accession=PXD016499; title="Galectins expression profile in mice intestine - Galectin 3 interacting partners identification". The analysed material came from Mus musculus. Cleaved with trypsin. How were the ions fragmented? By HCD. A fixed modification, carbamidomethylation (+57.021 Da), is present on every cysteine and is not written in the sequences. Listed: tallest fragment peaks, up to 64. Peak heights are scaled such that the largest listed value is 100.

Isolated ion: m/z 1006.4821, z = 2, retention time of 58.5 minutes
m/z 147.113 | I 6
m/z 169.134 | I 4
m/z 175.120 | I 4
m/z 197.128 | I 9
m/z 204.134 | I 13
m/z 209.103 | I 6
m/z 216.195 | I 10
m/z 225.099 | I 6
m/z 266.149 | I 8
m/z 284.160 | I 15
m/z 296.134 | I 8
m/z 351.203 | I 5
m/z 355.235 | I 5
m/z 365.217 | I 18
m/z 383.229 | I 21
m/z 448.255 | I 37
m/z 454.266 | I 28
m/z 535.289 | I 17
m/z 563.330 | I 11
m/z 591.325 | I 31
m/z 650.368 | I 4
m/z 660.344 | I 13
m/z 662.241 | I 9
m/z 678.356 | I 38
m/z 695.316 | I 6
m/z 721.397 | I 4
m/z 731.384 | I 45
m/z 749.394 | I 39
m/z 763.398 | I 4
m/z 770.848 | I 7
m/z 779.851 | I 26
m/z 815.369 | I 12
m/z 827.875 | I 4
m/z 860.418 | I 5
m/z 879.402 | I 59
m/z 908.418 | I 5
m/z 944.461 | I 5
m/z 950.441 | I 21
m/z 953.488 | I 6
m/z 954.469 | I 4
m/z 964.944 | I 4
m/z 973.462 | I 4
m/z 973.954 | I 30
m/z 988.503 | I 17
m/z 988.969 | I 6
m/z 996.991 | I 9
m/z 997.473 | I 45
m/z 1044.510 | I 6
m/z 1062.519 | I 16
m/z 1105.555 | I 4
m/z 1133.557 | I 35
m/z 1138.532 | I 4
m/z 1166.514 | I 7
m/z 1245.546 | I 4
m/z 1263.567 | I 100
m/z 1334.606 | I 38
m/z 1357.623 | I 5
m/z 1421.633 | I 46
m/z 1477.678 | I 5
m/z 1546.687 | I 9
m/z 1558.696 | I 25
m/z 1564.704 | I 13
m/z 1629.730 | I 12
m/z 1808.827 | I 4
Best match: [Delta:H(2)C(2)]-VASVAHSAPSEAPSCSPFGK, strong
Modified residues: an acetaldehyde adduct on the N-terminus | Calculated mass: 2010.9469 Da | Precursor error: +1.4 ppm | Backbone bonds with an ion: 16 of 19 | From protein: 55 kDa erythrocyte membrane protein (Mpp1, P70290) | Position in protein: 228-247 | Taxon: Mus musculus | Measured neutral mass: 2010.950 Da
Identified fragments:
147.113  y1
169.134  a2
197.128  b2
204.134  y2
209.103  internal AH
225.099  internal HS
266.149  b3-H2O
284.160  b3
296.134  internal AHS
351.203  y3
355.235  a4
365.217  b4-H2O
383.229  b4
448.255  y4
454.266  b5
535.289  y5
563.330  a6
591.325  b6
660.344  b7-H2O
678.356  b7
695.316  y6
721.397  a8
731.384  b8-H2O
749.394  b8
770.848  y15-H2O++
779.851  y15++
815.369  y16++
879.402  y8
908.418  y18++
950.441  y9
997.473  precursor-H2O++
1044.510  b11-H2O
1062.519  b11
1133.557  b12
1166.514  y11
1245.546  y12-H2O
1263.567  y12
1334.606  y13
1421.633  y14
1477.678  b15
1546.687  b16-H2O
1558.696  y15
1564.704  b16
1629.730  y16
1808.827  b18